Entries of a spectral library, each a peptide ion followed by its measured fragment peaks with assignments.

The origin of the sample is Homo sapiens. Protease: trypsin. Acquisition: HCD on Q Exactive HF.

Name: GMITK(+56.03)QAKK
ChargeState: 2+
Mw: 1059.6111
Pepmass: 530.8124
peaks:
  84.045: 4  # imm(Q-NH3)
  84.082: 25  # imm(K-NH3)
  86.097: 100  # imm(L/I)
  101.072: 11  # imm(Q)
  113.072: 55
  129.066: 4
  129.103: 27  # y1-H2O
  130.087: 13  # y1-NH3
  136.076: 12
  140.107: 27
  147.113: 24  # y1
  158.092: 4
  161.075: 45  # a2
  175.120: 18
  179.046: 4
  189.070: 37  # b2
  200.140: 3  # int. AK
  203.066: 4
  215.140: 8  # int. IT
  217.138: 4
  223.109: 10
  257.133: 5
  275.208: 8  # y2
  286.177: 8  # int. TK(+56.03)
  298.119: 7
  302.154: 9  # b3
  303.229: 6
  313.187: 5  # int. K(+56.03)Q
  328.198: 4  # int. QAK
  343.211: 4
  346.246: 9  # y3
  349.185: 7
  359.240: 5
  380.240: 20  # y6 2+
  384.223: 4  # int. K(+56.03)QA
  403.202: 4  # b4
  414.235: 10  # int. TK(+56.03)Q
  427.776: 4  # y7-H2O 2+
  432.222: 10
  436.783: 36  # y7 2+
  456.295: 4  # y4-H2O
  457.280: 6  # y4-NH3
  472.328: 5
  474.305: 13  # y4
  485.278: 8
  502.305: 8  # y8 2+
  521.807: 10  # prec-H2O 2+
  522.283: 9
  601.367: 7
  624.371: 7
  624.861: 4
  630.284: 12
  652.307: 4
  658.428: 29  # y5
  659.886: 5
  701.323: 7
  712.403: 10
  730.412: 7
  741.463: 4  # y6-H2O
  759.474: 93  # y6
  808.362: 5
  845.440: 5
  872.558: 42  # y7
  932.485: 5
Probability correct: 0.90

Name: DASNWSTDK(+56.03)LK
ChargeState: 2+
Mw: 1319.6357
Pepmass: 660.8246
peaks:
  110.072: 9
  120.081: 32
  129.103: 24  # y1-H2O
  130.066: 10
  130.087: 16  # y1-NH3
  136.076: 25
  140.107: 98
  147.113: 31  # y1
  157.134: 13
  159.077: 46  # a2
  159.093: 25  # imm(W)
  175.119: 20
  187.072: 44  # b2
  199.181: 27
  202.083: 13
  215.139: 12
  227.176: 42
  233.166: 26
  256.095: 11  # b3-H2O
  260.198: 24  # y2
  261.161: 11
  274.106: 10  # b3
  286.178: 15
  296.163: 10
  300.157: 9
  303.229: 11
  310.178: 11
  314.174: 7
  370.137: 14  # b4-H2O
  375.226: 8
  388.155: 8
  401.207: 10  # int. TDK(+56.03)
  422.220: 8
  439.230: 21
  439.731: 31
  444.320: 16  # y3
  446.276: 8
  488.242: 9
  529.212: 8
  559.353: 13  # y4
  561.330: 7
  574.232: 9  # b5
  574.335: 8
  645.374: 8
  648.359: 21
  652.309: 18  # prec-NH3 2+
  652.828: 8
  747.426: 100  # y6
  780.391: 12
  781.405: 14
  877.460: 30
  878.459: 61
  933.508: 43  # y7
  946.516: 17
  947.492: 11
  978.515: 8
  979.496: 20
  1008.510: 20
  1042.567: 11
  1043.555: 10
  1047.554: 17  # y8
  1060.566: 25
  1092.588: 24
  1134.595: 10  # y9
Probability correct: 0.90